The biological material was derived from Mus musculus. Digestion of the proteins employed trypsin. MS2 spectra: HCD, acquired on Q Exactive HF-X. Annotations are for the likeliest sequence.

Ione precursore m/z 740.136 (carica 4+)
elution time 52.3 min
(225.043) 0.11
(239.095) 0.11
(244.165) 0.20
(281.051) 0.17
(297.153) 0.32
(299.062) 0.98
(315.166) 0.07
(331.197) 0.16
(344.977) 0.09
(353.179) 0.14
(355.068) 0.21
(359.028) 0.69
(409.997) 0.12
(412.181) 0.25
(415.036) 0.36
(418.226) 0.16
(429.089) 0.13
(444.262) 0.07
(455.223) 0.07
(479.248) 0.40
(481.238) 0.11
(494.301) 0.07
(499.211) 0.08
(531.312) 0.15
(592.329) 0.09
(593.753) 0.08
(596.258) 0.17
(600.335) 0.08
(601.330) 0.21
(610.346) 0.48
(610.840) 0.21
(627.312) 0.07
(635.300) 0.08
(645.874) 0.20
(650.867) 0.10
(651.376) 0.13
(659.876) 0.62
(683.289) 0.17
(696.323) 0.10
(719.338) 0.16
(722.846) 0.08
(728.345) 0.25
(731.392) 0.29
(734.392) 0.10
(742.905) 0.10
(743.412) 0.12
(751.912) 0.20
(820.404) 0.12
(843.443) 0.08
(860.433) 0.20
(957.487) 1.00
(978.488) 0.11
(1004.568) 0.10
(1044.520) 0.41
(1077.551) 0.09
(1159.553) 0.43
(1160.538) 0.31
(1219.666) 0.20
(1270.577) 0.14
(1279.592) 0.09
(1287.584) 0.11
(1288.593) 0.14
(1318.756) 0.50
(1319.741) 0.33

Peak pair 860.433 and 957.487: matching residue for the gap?
The gap equals 97.054 and corresponds to proline (P), which has a residue mass of 97.053.

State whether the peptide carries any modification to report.
No.

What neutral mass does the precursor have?
The calculation (m/z − 1.00728) × 4 returns 2956.515 Da.

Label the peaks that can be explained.
957.487 y9, 659.876 b13++, 1318.756 b13, 610.346 b12++, 1159.553 y11, 1044.520 y10, 479.248 y9++, 297.153 int PAQ, 731.392 y7, 728.345 y14++, 412.181 int PAQD, 601.330 b12-H2O++, 860.433 y8, 1219.666 b12, 244.165 y2, 751.912 b15++, 719.338 y14-H2O++, 418.226 y4, 331.197 y3, 531.312 y5, 1288.593 y12 iso1, 1270.577 y12-NH3, 353.179 int PSPA, 651.376 b13-NH3++, 820.404 y16++, 743.412 b15-NH3++, 1287.584 y12, 481.238 int PSPAQ, 742.905 b15-H2O++, 650.867 b13-H2O++, 1077.551 y22++, 499.211 int PAQDS, 600.335 b18+++, 635.300 y12-H2O++, 444.262 b8-H2O++, 315.166 int VGTG

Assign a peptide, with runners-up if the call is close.
KLPQHLSTVGTGVPSPAQDSPEAELSSPK, 0.99

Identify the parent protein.
La ribonucleoprotein 1B (Larp1b, F6U5V1), residues 158 to 186.

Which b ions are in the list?
b12, b13, b15 and b18.

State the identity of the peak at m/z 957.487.
mz=957.487; ion=y9; description=the last 9 residues (PEAELSSPK), charge 1+

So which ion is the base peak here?
The peak at m/z 957.487 comes from y9, that is, the last 9 residues (PEAELSSPK), charge 1+.